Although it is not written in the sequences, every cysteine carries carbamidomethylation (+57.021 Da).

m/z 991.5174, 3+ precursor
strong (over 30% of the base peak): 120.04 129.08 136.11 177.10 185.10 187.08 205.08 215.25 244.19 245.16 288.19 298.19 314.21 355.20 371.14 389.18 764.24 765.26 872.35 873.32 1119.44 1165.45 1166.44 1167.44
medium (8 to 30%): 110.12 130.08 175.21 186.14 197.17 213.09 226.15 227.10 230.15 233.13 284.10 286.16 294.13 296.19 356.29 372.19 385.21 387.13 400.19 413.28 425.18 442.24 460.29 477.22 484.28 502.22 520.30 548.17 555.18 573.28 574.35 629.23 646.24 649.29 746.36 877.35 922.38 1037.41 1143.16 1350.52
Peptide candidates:
  GFTTLAVPSEYATDIKLPPVPEWSEPK (90%)
Elemental formula: C139H210N30O42
Calculated mass: 2971.5219 Da
Precursor error: +2.9 ppm
Explained intensity: 44%
Bond coverage: 8 of 26
From protein: Uncharacterized protein (SPN3US_0098, G5DEJ1)
Protein positions: 168-194
Species: Salmonella phage
Measured neutral mass: 2971.530 Da
Order taken from the database: G1-F2, T3-L5, A6-Y11, A12-L17, P18-V20, P21-E22, S24-E25, P26-K27
What each peak is: 244.19 is y2 +PK | 460.29 is y4 +SE | 646.24 is y5 +W | 872.35 is y7 +PE | 1165.45 is y10 +PPV | 205.08 is b2 +GF | 520.30 is b5 +TTL | 1166.44 is b11 | 129.08 is y1-H2O | 226.15 is y2-H2O | 442.24 is y4-H2O | 629.23 is y5-NH3 | 389.18 is b4-H2O | 573.28 is b6-H2O | 177.10 is a2 | 187.08 is b2-H2O or y3²⁺ | 502.22 is b5-H2O or b10²⁺ | 120.04 is immonium F | 136.11 is immonium Y | 873.32 is y7+i | 1167.44 is b11+i

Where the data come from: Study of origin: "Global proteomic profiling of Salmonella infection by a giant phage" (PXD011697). Taxonomy: Salmonella phage SPN3US. Recorded for this sample: material: cells; medium: M9CA medium with glucose. Enzyme used for proteolysis: trypsin. MS used: Orbitrap Fusion Lumos. Fragment tolerance: 0.5 m/z.